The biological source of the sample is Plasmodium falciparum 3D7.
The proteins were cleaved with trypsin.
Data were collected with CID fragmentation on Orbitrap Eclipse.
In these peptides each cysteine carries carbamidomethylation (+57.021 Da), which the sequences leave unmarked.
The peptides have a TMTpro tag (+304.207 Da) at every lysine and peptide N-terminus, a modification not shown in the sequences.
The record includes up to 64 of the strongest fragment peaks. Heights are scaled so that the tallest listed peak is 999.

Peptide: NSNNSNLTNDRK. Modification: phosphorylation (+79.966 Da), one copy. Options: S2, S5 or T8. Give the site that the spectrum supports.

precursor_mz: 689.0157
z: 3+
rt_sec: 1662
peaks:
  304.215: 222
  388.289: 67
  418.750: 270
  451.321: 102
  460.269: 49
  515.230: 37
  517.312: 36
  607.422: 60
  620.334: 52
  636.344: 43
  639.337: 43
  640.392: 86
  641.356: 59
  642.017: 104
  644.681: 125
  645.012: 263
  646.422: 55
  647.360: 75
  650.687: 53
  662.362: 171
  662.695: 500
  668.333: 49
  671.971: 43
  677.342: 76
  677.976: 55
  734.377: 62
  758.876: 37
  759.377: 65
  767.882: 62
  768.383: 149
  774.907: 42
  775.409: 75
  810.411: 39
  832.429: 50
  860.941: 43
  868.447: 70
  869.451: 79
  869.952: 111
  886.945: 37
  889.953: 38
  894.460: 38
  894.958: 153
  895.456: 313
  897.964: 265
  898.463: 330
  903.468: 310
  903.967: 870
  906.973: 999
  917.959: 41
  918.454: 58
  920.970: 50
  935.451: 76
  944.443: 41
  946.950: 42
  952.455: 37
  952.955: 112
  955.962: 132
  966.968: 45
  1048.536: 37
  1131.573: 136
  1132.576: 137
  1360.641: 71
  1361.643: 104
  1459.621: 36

The modified residue is T8: NSNNSNLT(ph)NDRK. Supporting ion data: b6 at 935.451 and b7 at 1048.536. Fit: T8, not S5. Modification at T8 explains b3 at 620.334, b4 at 734.377 and b6 at 935.451; modification at S2 does not.

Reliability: 99%
Ion assignments:
ion	m/z
y1	451.321
y2	607.422
y2²⁺	304.215
y4²⁺	418.750
b3	620.334
b4	734.377
b6	935.451
b7	1048.536
y5-H3PO4²⁺	460.269
y11-H3PO4²⁺	774.907
b8-H3PO4	1131.573
b10-H3PO4	1360.641
b11-H3PO4²⁺	758.876
b11-H3PO4²⁺ iso1	759.377
y11-H3PO4²⁺ iso1	775.409
b8-H3PO4 iso1	1132.576
b10-H3PO4 iso1	1361.643